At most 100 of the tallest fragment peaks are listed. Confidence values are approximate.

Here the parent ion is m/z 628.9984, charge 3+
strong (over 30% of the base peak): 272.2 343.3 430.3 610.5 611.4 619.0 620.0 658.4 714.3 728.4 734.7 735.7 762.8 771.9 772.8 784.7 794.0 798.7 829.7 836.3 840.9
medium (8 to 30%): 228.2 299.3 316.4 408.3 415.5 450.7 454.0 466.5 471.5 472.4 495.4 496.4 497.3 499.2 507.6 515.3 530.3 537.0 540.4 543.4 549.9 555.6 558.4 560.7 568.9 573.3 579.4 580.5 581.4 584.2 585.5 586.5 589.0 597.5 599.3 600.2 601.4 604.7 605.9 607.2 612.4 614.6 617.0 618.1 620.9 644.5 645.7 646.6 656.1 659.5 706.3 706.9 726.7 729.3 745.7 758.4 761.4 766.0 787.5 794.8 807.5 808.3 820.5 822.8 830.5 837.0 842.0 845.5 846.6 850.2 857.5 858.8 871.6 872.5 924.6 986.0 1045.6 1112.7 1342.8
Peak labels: y2 +PR = 272.2; y3 +A = 343.3; y4 +S = 430.3; y5 +I = 543.4; y6 +D = 658.4; y7 +E = 787.5; y14²⁺ = 745.7; y15²⁺ +P = 794.0; y16²⁺ +A = 829.7; b2 +NI = 228.2; b3 +A = 299.3; b6 +PTF = 644.5; b8 +GG = 758.4; b9 +I = 871.6; b11²⁺ +NL = 549.9; b12²⁺ +E = 614.6; b13 +D = 1342.8; b14²⁺ +I = 728.4; b15²⁺ +S = 771.9; b16²⁺ +A = 807.5; b16-H2O²⁺ = 798.7; b9 M+1 = 872.5
Peptide matches:
1) NIAPTFGGINLEDISAPR (secure)
Chemical formula: C83H133N23O27
Mass error: -0.4 ppm
Share of listed intensity explained: 33%
Cleavages seen: 12 of 17
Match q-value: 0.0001
Measured neutral mass: 1883.973 Da

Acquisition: Species in the dataset: Bathymodiolus thermophilus and Bathymodiolus azoricus. Recorded for this sample: material: gill tissue. The proteins had been digested by trypsin. MS2 resolution: low (0.5 m/z tolerance).